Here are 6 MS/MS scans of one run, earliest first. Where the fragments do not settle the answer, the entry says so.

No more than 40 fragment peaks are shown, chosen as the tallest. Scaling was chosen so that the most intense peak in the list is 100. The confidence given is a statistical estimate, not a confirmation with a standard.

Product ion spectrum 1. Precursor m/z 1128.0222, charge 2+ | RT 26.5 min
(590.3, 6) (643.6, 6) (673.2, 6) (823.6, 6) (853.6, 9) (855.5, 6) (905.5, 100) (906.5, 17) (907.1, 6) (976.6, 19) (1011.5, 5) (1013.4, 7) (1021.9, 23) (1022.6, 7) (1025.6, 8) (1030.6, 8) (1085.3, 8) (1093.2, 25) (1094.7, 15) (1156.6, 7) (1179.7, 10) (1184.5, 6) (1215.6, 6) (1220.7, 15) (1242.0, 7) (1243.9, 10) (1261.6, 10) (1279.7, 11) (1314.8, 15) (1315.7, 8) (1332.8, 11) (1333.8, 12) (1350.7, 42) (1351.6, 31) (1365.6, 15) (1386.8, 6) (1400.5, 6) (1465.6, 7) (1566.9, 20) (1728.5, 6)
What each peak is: 590.3 = y5; 905.5 = y8; 976.6 = y9; 1465.6 = y13; 1566.9 = y14; 1021.9 = y19(2+); 1279.7 = b12; 1350.7 = b13; 643.6 = y6-H2O; 1261.6 = b12-H2O; 1332.8 = b13-H2O; 1333.8 = b13-NH3; 906.5 = y8 isotope; 1351.6 = b13 isotope
Candidate: VISAASC(+57.02)TTN(+0.98)C(+57.02)LAPM(+15.99)ADTLNK
Match probability: 85%
Competing matches: none
Monoisotopic mass: 2254.0280 Da
Share of listed intensity explained: 57%
From protein: Glyceraldehyde-3-phosphate dehydrogenase (gap, A0AAC9QQJ1)

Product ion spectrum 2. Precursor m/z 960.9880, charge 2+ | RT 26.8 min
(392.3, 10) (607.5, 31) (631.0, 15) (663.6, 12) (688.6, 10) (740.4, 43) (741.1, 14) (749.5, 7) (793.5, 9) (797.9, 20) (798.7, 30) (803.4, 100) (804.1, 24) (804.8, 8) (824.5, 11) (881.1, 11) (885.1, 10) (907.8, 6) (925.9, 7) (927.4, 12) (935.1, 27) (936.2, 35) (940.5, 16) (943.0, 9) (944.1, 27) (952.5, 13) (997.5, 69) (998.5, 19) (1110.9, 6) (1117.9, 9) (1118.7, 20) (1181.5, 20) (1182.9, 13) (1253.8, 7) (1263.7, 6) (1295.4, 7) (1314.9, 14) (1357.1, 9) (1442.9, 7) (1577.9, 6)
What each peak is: 392.3 = y3; 607.5 = y6; 803.4 = y8; 940.5 = y9; 997.5 = y10; 1181.5 = y12; 797.9 = y17(2+); 740.4 = b8; 1118.7 = b12; 1314.9 = b14; 1442.9 = b16; 1577.9 = y17-NH3; 793.5 = b9-H2O; 998.5 = y10 isotope
Candidate: LNVN(+0.98)GGAIALGHPVGASGC(+57.02)R
Match probability: 70%
Competing matches: none

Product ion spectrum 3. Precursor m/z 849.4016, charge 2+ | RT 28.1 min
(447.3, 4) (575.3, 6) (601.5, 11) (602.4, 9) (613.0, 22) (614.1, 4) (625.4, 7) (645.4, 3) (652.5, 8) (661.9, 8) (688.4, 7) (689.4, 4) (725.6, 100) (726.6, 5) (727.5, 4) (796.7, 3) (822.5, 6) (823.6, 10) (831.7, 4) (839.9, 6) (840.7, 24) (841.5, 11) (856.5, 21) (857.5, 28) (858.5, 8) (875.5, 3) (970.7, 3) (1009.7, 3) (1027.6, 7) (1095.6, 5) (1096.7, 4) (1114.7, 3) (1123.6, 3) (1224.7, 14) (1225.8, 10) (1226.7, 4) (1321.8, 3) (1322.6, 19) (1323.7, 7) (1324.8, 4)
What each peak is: 447.3 = y5; 575.3 = y7; 688.4 = y8; 725.6 = y15(2+); 1123.6 = b10; 1095.6 = a10; 840.7 = p-H2O(2+)
Candidate: FTPGNC(+57.02)YGIIGAN(+0.98)GAGK
Match probability: 60%
Competing matches: none

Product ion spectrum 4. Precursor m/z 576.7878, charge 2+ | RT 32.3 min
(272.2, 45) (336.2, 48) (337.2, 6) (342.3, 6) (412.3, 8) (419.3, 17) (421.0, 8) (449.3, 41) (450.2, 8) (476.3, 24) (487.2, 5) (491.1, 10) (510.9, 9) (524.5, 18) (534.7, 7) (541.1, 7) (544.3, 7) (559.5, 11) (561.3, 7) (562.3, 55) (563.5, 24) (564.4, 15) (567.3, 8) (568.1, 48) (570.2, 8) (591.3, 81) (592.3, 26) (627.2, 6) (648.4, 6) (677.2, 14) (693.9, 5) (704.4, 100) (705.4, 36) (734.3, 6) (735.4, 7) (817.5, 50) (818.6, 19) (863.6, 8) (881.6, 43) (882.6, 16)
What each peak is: 272.2 = y2; 419.3 = y3; 476.3 = y4; 591.3 = y5; 704.4 = y6; 817.5 = y7; 491.1 = y8(2+); 336.2 = b3; 449.3 = b4; 562.3 = b5; 677.2 = b6; 734.3 = b7; 881.6 = b8; 544.3 = b5-H2O; 863.6 = b8-H2O; 568.1 = p-H2O(2+); 450.2 = b4 isotope; 563.5 = b5 isotope; 592.3 = y5 isotope; 705.4 = y6 isotope; 818.6 = y7 isotope; 882.6 = b8 isotope
Candidate: N(+0.98)GYLLDGFPR
Match probability: 98%
Competing matches: none
Monoisotopic mass: 1151.5611 Da
Share of listed intensity explained: 83%
From protein: Adenylate kinase (adk, A0AAC9QT25)

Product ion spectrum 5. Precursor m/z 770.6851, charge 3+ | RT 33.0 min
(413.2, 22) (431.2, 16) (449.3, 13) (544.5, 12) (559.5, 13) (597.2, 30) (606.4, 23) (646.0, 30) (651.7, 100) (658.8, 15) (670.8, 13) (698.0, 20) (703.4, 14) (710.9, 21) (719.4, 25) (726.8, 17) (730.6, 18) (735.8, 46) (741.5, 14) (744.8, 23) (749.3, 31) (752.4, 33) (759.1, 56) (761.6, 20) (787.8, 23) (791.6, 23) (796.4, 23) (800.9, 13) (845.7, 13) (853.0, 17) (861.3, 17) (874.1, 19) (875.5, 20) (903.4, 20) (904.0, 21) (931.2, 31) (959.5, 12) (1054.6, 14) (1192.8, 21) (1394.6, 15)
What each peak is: 606.4 = y5; 719.4 = y6; 861.3 = y8; 874.1 = y16(2+); 931.2 = y17(2+); 1054.6 = y19(2+); 449.3 = b4; 796.4 = b15(2+); 853.0 = b16(2+); 651.7 = b12-H2O(2+); 431.2 = b4-H2O or y8(2+)
Candidate: TTFVDPDDPANFEAAINEN(+0.98)TK
Match probability: 45%
Competing matches: TTFVDPDDPANFEAAIN(+0.98)ENTK (prob. 35%)
The site of the modification is ambiguous.

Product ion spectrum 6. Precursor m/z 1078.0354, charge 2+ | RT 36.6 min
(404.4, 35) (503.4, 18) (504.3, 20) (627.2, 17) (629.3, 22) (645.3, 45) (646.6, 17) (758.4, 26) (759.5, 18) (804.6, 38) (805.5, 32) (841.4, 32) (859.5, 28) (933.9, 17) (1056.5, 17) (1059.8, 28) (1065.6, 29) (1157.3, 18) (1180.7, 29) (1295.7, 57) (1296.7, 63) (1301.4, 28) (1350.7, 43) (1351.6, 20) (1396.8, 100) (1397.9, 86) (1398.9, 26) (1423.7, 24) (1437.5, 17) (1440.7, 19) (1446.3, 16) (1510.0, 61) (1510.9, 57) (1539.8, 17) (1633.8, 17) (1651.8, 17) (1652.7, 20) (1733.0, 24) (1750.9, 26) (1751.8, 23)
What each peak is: 404.4 = y4; 503.4 = y5; 804.6 = y8; 1065.6 = y10; 1180.7 = y11; 1295.7 = y12; 1396.8 = y13; 1510.0 = y14; 645.3 = b6; 758.4 = b7; 859.5 = b8; 1350.7 = b12; 1651.8 = b15; 1750.9 = b16; 841.4 = b8-H2O; 1633.8 = b15-H2O; 1733.0 = b16-H2O; 504.3 = a5; 1351.6 = b12 isotope; 1397.9 = y13 isotope; 1510.9 = y14 isotope; 1652.7 = b15 isotope; 1751.8 = b16 isotope
Candidate: EAAEMILTDDNFSTIVSAVK at M+1
Match probability: 90%
Competing matches: none
Monoisotopic mass: 2153.0562 Da
Share of listed intensity explained: 68%

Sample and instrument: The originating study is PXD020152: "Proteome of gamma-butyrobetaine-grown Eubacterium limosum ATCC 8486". The sample under study is from Eubacterium limosum. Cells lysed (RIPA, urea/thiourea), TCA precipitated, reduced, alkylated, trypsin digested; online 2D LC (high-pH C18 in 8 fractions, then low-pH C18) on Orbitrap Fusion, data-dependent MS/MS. Conditions of this sample: strain: ATCC 8486; genome: CP019962.1; material: cells; treatment: gamma-butyrobetaine as growth substrate; dose: 50 mM; medium: defined anaerobic low salt medium. Digestion of the proteins employed trypsin. Instrument | Orbitrap Fusion. Fragment m/z values are accurate only to about 0.5.